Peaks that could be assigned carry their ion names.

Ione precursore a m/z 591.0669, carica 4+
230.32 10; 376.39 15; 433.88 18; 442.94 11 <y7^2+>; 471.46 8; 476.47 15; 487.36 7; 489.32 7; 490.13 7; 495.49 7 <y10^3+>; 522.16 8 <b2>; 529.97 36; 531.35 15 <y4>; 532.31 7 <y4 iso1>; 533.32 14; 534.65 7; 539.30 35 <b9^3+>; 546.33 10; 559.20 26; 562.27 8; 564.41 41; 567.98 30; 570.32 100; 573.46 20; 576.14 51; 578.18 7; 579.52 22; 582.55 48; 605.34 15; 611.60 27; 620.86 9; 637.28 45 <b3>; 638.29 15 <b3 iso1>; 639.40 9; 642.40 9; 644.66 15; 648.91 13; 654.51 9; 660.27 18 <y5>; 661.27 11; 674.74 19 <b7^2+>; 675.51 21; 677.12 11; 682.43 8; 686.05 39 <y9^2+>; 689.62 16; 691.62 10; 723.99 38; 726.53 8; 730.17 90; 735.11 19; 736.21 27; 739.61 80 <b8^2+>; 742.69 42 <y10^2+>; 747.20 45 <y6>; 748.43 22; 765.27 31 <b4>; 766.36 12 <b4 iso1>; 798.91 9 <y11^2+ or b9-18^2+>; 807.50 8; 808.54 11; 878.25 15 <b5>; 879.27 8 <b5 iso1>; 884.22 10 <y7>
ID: (tmt)-EYDQLLK(tmt)EHSELQDR, 0.99
Formula: C97[13C]8H167N25[15N]2O34 | Theoretical neutral mass: 2360.2378 Da | Precursor mass error: +0.3 ppm | Share of listed intensity explained: 34% | Bonds covered: 10 of 14 | Protein match: B-cell receptor-associated protein 29 (BCAP29, Q9UHQ4) | Residues: 218-232

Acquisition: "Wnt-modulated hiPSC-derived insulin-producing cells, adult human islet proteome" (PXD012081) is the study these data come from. Species: Homo sapiens. Experimental condition: run type: fraction series; material: hiPSC-derived pancreatic endocrine cells and adult pancreatic islets (mixed in TMT pool); extract: basic pH reversed-phase peptide fraction. The peptides result from digestion with trypsin. Fragmentation: CID; instrument: Orbitrap Fusion. MS2 resolution: low (0.5 m/z tolerance).